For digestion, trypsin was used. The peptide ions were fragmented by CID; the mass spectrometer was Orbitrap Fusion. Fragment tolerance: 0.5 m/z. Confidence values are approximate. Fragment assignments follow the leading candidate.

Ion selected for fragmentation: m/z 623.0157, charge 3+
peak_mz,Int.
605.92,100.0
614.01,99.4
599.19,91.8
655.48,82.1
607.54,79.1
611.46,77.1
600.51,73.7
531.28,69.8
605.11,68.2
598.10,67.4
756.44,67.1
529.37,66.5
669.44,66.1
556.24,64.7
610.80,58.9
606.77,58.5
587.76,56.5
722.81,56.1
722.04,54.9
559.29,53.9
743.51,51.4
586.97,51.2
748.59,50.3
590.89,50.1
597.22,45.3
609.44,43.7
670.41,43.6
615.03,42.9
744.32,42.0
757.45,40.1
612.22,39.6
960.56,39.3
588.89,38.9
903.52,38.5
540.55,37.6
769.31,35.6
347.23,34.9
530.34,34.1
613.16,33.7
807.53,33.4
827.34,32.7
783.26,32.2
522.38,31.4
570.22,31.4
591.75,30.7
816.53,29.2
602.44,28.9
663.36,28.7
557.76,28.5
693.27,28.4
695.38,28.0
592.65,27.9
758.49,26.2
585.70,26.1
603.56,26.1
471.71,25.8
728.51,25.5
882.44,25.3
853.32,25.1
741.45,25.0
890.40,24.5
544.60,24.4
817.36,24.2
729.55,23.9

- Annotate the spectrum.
  756.44	y(7)
903.52	y(8) +F
960.56	y(9) +G
531.28	y(10)++ +T
587.76	y(11)++ +L
693.27	b(7)
556.24	b(11)++
816.53	b(16)-H2O++
655.48	y(6) or b(13)++
890.40	y(17)++ or b(9)-NH3
757.45	y(7) isotope

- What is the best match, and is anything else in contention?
    SSPHNAVLTGFTPVQLAK	almost certain

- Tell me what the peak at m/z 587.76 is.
  The peak at m/z 587.76 belongs to y(11)++, i.e. the last 11 residues (LTGFTPVQLAK), charge 2+.

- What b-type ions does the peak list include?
  b7 and b11.

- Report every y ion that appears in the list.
  y7, y8, y9, y10 and y11.